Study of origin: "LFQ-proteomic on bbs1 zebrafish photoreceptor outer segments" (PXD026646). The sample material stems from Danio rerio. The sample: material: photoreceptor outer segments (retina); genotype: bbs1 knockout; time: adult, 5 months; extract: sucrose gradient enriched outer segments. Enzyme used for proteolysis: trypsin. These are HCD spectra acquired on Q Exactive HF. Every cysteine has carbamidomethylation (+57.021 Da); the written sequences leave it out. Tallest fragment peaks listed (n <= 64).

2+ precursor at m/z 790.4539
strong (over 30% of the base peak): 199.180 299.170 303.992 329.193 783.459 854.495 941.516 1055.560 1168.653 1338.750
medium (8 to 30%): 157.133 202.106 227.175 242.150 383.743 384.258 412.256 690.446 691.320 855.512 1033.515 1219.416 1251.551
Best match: LQGLLNSAPLMLPGR 0.99
Modified residues: none
Formula: C70H122N20O19S
Monoisotopic mass: 1578.8916 Da
Precursor mass error: +1.1 ppm
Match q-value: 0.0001
Organism: Danio rerio
Order taken from the database: L1-Q2, P9-L12, P13-R15
Ions assigned:
* 783.459 = y7
* 1055.560 = y10
* 299.170 = b3
* 1168.653 = y11
* 329.193 = y3
* 854.495 = y8
* 1338.750 = y13
* 941.516 = y9
* 199.180 = internal LL-28
* 242.150 = b2
* 412.256 = b4
* 384.258 = a4
* 227.175 = internal LL